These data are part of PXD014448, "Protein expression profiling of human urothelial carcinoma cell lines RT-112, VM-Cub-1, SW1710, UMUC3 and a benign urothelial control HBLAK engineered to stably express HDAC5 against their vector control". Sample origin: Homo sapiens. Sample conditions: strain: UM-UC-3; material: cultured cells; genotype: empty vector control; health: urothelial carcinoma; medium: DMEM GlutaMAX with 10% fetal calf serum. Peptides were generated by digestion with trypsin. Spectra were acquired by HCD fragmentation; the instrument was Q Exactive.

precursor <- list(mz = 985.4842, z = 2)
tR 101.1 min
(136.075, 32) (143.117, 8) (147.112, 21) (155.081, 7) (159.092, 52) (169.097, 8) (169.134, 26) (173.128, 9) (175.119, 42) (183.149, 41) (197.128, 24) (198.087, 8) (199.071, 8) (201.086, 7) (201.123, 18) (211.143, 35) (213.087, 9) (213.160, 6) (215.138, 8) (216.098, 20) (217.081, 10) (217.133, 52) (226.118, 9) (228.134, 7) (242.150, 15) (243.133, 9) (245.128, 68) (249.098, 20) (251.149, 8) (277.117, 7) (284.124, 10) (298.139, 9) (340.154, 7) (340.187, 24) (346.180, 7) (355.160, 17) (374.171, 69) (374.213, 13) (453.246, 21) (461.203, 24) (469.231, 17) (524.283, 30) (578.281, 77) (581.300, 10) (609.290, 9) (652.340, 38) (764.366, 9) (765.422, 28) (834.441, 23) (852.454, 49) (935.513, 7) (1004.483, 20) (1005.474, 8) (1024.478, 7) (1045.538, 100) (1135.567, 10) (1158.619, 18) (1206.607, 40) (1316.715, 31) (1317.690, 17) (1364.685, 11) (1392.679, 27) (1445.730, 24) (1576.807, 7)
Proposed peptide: TTHLAGALSPGEAWPFESV
Reliability: 99%
Mods: none
Chemical formula: C90H132N22O28
Monoisotopic mass: 1968.9581 Da
Precursor error: -2.2 ppm
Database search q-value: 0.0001
Protein: Coiled-coil domain-containing protein 9 (CCDC9, Q9Y3X0)
Location: 513-531
Stretches of unproven order: T1-L4, P10-E12, P15-V19
Peak annotations:
(136.075, 32)[n/a] (143.117, 8)[n/a] (147.112, 21)[n/a] (155.081, 7)[n/a] (159.092, 52)[Imm-W] (169.097, 8)[n/a] (169.134, 26)[n/a] (173.128, 9)[n/a] (175.119, 42)[n/a] (183.149, 41)[n/a] (197.128, 24)[n/a] (198.087, 8)[n/a] (199.071, 8)[n/a] (201.086, 7)[n/a] (201.123, 18)[n/a] (211.143, 35)[n/a] (213.087, 9)[n/a] (213.160, 6)[n/a] (215.138, 8)[n/a] (216.098, 20)[n/a] (217.081, 10)[n/a] (217.133, 52)[n/a] (226.118, 9)[n/a] (228.134, 7)[n/a] (242.150, 15)[int LAG] (243.133, 9)[n/a] (245.128, 68)[n/a] (249.098, 20)[n/a] (251.149, 8)[n/a] (277.117, 7)[n/a] (284.124, 10)[int PGE] (298.139, 9)[n/a] (340.154, 7)[n/a] (340.187, 24)[n/a] (346.180, 7)[n/a] (355.160, 17)[int PGEA] (374.171, 69)[int PFE] (374.213, 13)[n/a] (453.246, 21)[b4] (461.203, 24)[int PFES] (469.231, 17)[n/a] (524.283, 30)[b5] (578.281, 77)[y5] (581.300, 10)[b6] (609.290, 9)[n/a] (652.340, 38)[b7] (764.366, 9)[y6] (765.422, 28)[b8] (834.441, 23)[b9-H2O] (852.454, 49)[b9] (935.513, 7)[n/a] (1004.483, 20)[n/a] (1005.474, 8)[n/a] (1024.478, 7)[n/a] (1045.538, 100)[n/a] (1135.567, 10)[b12] (1158.619, 18)[n/a] (1206.607, 40)[b13] (1316.715, 31)[n/a] (1317.690, 17)[n/a] (1364.685, 11)[a14] (1392.679, 27)[b14] (1445.730, 24)[n/a] (1576.807, 7)[n/a]